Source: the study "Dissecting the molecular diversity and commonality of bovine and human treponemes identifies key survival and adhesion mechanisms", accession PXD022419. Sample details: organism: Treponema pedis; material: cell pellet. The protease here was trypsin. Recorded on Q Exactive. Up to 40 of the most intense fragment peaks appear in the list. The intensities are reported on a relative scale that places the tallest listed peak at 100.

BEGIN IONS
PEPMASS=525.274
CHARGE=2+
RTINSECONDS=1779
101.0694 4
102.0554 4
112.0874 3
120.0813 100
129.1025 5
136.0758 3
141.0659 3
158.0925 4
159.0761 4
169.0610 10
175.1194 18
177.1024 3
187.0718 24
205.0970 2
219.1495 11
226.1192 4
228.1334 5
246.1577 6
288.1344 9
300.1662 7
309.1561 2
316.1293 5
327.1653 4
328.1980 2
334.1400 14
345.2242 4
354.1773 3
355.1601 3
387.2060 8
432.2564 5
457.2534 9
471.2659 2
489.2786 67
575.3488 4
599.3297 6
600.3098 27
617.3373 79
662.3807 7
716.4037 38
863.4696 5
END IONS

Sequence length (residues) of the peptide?
10 amino acid residues.

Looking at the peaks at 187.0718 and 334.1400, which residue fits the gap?
The residue mass of phenylalanine (F) is 147.0684, which matches the gap of 147.0682.

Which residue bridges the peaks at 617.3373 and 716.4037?
The match is valine (V): gap 99.0664, residue mass 99.0684.

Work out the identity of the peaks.
175.1194 (y1 +R); 246.1577 (y2 +A); 345.2242 (y3 +V); 432.2564 (y4 +S); 489.2786 (y5 +G); 617.3373 (y6 +Q); 716.4037 (y7 +V); 863.4696 (y8 +F); 187.0718 (b2 +EG); 334.1400 (b3 +F); 158.0925 (y1-NH3); 328.1980 (y3-NH3); 471.2659 (y5-H2O); 599.3297 (y6-H2O); 600.3098 (y6-NH3); 300.1662 (y6-H2O++); 169.0610 (b2-H2O); 316.1293 (b3-H2O); 102.0554 (a1); 159.0761 (a2); 177.1024 (internal-GF-CO); 205.0970 (internal-GF); 228.1334 (internal-VQ); 112.0874 (immonium R-NH3); 120.0813 (immonium F)

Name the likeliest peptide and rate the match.
EGFVQGSVAR (prob. 0.99)

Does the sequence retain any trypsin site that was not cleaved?
None present.